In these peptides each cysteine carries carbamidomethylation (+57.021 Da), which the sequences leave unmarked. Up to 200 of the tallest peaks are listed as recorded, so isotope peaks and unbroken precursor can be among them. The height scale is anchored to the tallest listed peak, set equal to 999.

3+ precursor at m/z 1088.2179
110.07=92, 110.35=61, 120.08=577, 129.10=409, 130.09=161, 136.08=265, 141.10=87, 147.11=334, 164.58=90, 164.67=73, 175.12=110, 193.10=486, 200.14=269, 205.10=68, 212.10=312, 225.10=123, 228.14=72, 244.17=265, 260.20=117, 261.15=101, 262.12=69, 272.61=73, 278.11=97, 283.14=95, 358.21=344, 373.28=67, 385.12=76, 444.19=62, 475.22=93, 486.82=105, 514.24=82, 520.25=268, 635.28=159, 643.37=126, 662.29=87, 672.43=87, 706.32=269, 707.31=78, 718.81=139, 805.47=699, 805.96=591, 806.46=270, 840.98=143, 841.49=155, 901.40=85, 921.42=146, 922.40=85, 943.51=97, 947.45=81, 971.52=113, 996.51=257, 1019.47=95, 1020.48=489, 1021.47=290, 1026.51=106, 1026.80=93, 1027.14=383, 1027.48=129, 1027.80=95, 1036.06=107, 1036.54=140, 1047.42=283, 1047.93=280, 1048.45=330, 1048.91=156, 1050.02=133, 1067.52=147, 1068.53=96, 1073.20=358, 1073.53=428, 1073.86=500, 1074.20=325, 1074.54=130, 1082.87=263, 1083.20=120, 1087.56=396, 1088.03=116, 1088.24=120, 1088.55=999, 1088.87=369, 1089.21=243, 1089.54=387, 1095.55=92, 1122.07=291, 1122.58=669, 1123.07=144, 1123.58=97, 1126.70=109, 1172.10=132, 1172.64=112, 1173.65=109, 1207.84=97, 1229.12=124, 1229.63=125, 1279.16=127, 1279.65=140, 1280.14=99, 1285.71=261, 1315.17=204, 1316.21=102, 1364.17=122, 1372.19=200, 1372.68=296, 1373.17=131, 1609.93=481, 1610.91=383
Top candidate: (carb)-KYGKDATNVGDEGGFAPNILENKEGLELLK
Match probability: 80%
Lower-ranked matches: K(carb)YGKDATNVGDEGGFAPNILENKEGLELLK 5%; something else 15%
Localization is not certain.
Protein match: Alpha-enolase (ENO1, P06733)
Observed mass: 3261.632 Da
Fragment annotation (first sequence): 120.08 -> Imm-F | 129.10 -> y1-H2O | 130.09 -> y1-NH3 | 136.08 -> Imm-Y | 147.11 -> y1 | 260.20 -> y2 | 283.14 -> int(APN) | 373.28 -> y3 | 643.37 -> y11++ | 672.43 -> y6 | 805.47 -> y14++ | 805.96 -> y14++ isotope | 806.46 -> y14++ 2nd isotope | 840.98 -> y15++ | 841.49 -> y15++ isotope | 971.52 -> y18++ | 1036.06 -> y19++ | 1122.07 -> y21++ | 1122.58 -> y21++ isotope | 1172.64 -> y10 | 1173.65 -> y10 isotope | 1279.16 -> y24++ | 1285.71 -> y11 | 1372.19 -> y26++ | 1609.93 -> y14

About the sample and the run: Sample from Homo sapiens. Conditions of this sample: material: macrophage secretome; strain: primary macrophages; method: LC-MS/MS, Q Exactive. Fragmentation technique: HCD.